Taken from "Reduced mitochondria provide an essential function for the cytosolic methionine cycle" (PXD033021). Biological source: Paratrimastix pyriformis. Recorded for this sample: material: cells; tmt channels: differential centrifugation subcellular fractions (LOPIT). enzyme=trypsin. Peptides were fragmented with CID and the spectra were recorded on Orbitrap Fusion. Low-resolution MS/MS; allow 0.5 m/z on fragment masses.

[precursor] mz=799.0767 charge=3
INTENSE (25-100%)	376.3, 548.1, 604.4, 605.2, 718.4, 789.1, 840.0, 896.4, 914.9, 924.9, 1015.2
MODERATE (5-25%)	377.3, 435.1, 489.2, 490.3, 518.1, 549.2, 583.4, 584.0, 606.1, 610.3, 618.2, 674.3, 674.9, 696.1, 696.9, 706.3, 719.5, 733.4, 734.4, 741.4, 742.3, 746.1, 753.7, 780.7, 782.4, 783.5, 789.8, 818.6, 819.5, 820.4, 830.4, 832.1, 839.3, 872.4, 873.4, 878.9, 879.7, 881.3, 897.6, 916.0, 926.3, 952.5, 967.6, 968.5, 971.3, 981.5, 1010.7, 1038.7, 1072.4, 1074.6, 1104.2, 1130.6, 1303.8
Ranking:
1) [Acetyl]-MM[Oxidation]NLGITADPAALAAYEDLK[TMT6plex] (confidence 55%)
2) [Acetyl]-M[Oxidation]MNLGITADPAALAAYEDLK[TMT6plex] (confidence 45%)
Source protein: Cofilin (PAPYR_2165, A0ABQ8UTA7)
Protein positions: 1-20
Precursor neutral mass: 2394.208 Da
Annotation for the leading candidate: 376.3 -> y1; 377.3 -> y1 iso1; 435.1 -> b3; 489.2 -> y2; 548.1 -> b4; 549.2 -> b4 iso1; 604.4 -> y3; 696.1 -> y11++; 718.4 -> b6; 719.5 -> b6 iso1; 733.4 -> y4; 734.4 -> y4 iso1; 741.4 -> b15-H2O++; 753.7 -> y12++; 789.1 -> y13++; 819.5 -> b7; 820.4 -> b7 iso1; 830.4 -> y14-H2O++; 832.1 -> b16++; 839.3 -> y14++; 872.4 -> b8-H2O; 873.4 -> b8-H2O iso1; 896.4 -> y5 or b17++; 924.9 -> y16++; 967.6 -> y6; 968.5 -> y6 iso1; 981.5 -> y17++; 1010.7 -> b19++